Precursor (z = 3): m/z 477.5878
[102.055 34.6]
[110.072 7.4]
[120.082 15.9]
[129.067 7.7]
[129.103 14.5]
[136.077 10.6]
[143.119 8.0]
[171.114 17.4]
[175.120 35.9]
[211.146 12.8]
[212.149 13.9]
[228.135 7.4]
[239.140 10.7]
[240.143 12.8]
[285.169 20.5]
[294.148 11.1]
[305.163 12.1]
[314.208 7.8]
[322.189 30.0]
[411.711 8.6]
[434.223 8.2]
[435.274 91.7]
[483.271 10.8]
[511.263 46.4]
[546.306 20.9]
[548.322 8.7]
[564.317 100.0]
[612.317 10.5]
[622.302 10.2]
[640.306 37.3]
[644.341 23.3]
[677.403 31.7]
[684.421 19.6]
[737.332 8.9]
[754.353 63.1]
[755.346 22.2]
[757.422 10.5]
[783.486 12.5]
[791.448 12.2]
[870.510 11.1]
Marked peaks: 102.055 E immonium | 120.082 F immonium | 175.120 y1 | 228.135 NL internal | 285.169 b3 | 305.163 y2-NH3 | 322.189 y2 | 434.223 b8 2+ | 435.274 y3 | 483.271 a5 | 511.263 b5 | 546.306 y4-H2O | 564.317 y4 | 612.317 a6 | 622.302 b6-H2O | 640.306 b6 | 677.403 y5 | 737.332 b7-NH3 | 754.353 b7 | 791.448 y6
Proposed peptide: GRAPEENLELFR (0.99)
Calculated monoisotopic mass: 1429.7314 Da
Share of listed intensity explained: 71%
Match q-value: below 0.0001
Species: Acididesulfobacillus acetoxydans

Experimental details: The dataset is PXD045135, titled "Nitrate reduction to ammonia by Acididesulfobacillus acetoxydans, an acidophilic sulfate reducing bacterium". Taxonomy: Acididesulfobacillus acetoxydans. Recorded for this sample: strain: DSM 29876; material: cells; medium: anoxic basal medium with glycerol and yeast extract; time: mid-exponential phase; treatment: sulfate as electron acceptor (20 mM sulfate). Digestion: trypsin. How were the spectra acquired? On Orbitrap Exploris 480, using HCD.